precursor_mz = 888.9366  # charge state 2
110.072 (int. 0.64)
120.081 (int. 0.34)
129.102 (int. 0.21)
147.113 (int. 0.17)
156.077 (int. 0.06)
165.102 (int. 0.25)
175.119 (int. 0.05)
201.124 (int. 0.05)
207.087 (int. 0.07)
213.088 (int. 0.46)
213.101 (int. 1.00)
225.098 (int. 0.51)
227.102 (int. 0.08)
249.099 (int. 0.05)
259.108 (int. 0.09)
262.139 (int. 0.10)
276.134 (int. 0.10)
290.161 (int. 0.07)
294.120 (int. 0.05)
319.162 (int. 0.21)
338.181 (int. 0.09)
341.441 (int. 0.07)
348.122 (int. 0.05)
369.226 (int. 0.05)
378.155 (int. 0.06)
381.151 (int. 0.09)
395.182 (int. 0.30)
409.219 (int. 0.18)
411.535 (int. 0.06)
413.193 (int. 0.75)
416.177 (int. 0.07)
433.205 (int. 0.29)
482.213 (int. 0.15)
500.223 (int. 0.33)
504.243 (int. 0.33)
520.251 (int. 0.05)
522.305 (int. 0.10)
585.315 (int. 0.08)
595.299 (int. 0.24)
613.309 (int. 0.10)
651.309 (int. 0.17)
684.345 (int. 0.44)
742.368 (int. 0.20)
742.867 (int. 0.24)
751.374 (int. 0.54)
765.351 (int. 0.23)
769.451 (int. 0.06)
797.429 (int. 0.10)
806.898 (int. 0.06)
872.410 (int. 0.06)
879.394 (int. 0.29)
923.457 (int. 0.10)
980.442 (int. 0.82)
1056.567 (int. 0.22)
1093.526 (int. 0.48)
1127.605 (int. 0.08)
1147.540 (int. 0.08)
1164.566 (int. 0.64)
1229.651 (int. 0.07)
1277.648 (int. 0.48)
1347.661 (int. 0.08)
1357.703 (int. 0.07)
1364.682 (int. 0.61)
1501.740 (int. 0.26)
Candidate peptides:
1) FQHSLAITNNFANGDK - confident
Modifications: none | Chemical formula: C78H117N23O25 | Precursor mass error: -0.3 ppm | Matched intensity: 77% | Protein: Dedicator of cytokinesis protein 10 (DOCK10, Q96BY6) | Location: 1628-1643 | Organism: Homo sapiens | Neutral mass: 1775.859 Da | Residues whose order the peaks leave open: F1-Q2
Explained peaks:
mz,ion
147.11,y1
262.14,y2
319.16,y3
433.21,y4
504.24,y5
651.31,y6
765.35,y7
879.39,y8
980.44,y9
1093.53,y10
1164.57,y11
1277.65,y12
1364.68,y13
1501.74,y14
751.37,y14²⁺
276.13,b2
413.19,b3
500.22,b4
613.31,b5
684.35,b6
797.43,b7
129.10,y1-H2O
416.18,y4-NH3
1147.54,y11-NH3
1347.66,y13-NH3
742.37,y14-H2O²⁺
742.87,y14-NH3²⁺
259.11,b2-NH3
395.18,b3-H2O
482.21,b4-H2O
595.30,b5-H2O
585.32,a5
201.12,internal SL
207.09,internal HS-H2O
225.10,internal HS
338.18,internal HSL
409.22,internal HSLA
110.07,H immonium
120.08,F immonium

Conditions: Conditions of this sample: material: SDS-PAGE gel band of immunoprecipitate; treatment: immunoprecipitation with monoclonal antibody; extract: antibody pull-down, in-gel digest. The protein sample was treated with trypsin for digestion. The spectra were recorded with HCD fragmentation.